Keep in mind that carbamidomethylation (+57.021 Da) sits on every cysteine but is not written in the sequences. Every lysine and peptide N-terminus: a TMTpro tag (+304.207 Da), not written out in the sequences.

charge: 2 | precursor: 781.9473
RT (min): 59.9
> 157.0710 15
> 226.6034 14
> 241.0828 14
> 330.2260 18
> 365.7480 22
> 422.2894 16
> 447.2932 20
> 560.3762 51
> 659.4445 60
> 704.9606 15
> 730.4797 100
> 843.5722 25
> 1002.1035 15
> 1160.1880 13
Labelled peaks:
mz,ion
447.2932,b(2)
560.3762,b(3)
659.4445,b(4)
730.4797,b(5)
843.5722,b(6)
Peptide candidates:
1. AALVALMAQEEL, very likely
Mods: only the fixed ones
Formula: C63[13C]7H120N14[15N]2O21S
Monoisotopic mass: 1561.8710 Da
Cleavages seen: 5 of 11
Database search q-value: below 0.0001
Source protein: GDP-D-glucose phosphorylase 1 (Gdpgp1, Q3TLS3)
Location: 375-386
Observed mass: 1561.880 Da
Residues the ladder does not order: A1-A2, M7-L12

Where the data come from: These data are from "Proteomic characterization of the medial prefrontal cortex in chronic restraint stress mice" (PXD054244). This sample is of Mus musculus origin. The sample: material: medial prefrontal cortex. The peptides come from proteins digested with trypsin. Recorded on Orbitrap Fusion Lumos.